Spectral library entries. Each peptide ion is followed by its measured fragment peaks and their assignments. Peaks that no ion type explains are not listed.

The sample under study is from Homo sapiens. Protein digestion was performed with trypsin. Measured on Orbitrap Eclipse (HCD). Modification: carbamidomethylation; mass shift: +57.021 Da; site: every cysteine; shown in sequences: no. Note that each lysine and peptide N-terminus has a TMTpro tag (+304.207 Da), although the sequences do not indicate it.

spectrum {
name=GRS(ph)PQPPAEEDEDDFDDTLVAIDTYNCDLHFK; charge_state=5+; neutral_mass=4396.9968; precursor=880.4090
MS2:
120.080=707 imm(F); 217.081=227 int DT; 368.226=170 y(3)^2; 378.128=171 int DDF; 451.319=726 y(1); 455.726=747 b(5)^2; 587.357=462 b(3)-98; 588.297=285 b(8)^2; 598.388=823 y(2); 619.318=224 y(7)^2
652.818=451 b(9)^2; 700.849=175 y(8)^2; 717.339=366 b(10)^2; 717.841=367 b(10)^2+i; 725.864=181 b(11)-98^2; 735.446=588 y(3); 751.374=251 y(9)^2; 774.853=617 b(11)^2; 808.887=358 y(10)^2; 839.374=265 b(12)^2
848.529=205 y(4); 865.429=306 y(11)^2; 896.890=310 b(13)^2; 900.947=327 y(12)^2; 901.448=402 y(12)^2+i; 905.411=353 b(14)-98^2; 910.444=501 b(5); 945.894=175 b(14)-17^2; 950.480=196 y(13)^2; 950.983=276 y(13)^2+i
954.400=999 b(14)^2; 1184.479=191 b(18)-18^2; 1184.979=394 b(18)-17^2
}
Assignment confidence: 99%